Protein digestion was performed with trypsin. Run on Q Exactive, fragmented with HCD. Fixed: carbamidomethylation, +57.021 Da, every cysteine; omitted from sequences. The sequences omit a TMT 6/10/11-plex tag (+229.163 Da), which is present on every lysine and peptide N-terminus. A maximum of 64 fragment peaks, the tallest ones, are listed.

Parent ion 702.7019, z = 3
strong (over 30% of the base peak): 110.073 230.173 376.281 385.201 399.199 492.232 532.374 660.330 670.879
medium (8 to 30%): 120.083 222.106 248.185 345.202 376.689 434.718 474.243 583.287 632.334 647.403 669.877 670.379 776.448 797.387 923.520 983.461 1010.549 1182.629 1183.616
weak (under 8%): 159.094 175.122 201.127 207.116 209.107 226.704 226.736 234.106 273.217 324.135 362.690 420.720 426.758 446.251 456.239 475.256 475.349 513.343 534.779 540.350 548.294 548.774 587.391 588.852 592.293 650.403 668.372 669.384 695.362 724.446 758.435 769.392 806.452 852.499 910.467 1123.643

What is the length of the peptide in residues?
The peptide has 14 residues.

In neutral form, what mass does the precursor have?
It is 2105.084 Da, since (m/z − 1.00728) × 3 gives that value.

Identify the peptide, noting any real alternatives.
DEWHADLSFEDGVK
Confidence in the match: 99%

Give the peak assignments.
y1+ at 376.281; y2+ at 475.349; y3+ at 532.374; y4+ at 647.403; y5+ at 776.448; y6+ at 923.520; y7+ at 1010.549; y8+ at 1123.643; b1+ at 345.202; b2+ at 474.243; b3+ at 660.330; b4+ at 797.387; b4++ at 399.199; b5++ at 434.718; b6+ at 983.461; b6++ at 492.232; b7++ at 548.774; b8++ at 592.293; y5-H2O+ at 758.435; b2-H2O+ at 456.239; b8-H2O++ at 583.287; a2+ at 446.251; a3+ at 632.334; a4+ at 769.392; int(LS) at 201.127; int(HA) at 209.107; int(HAD) at 324.135; imm(H) at 110.073; imm(F) at 120.083; imm(W) at 159.094; whole tag at 230.173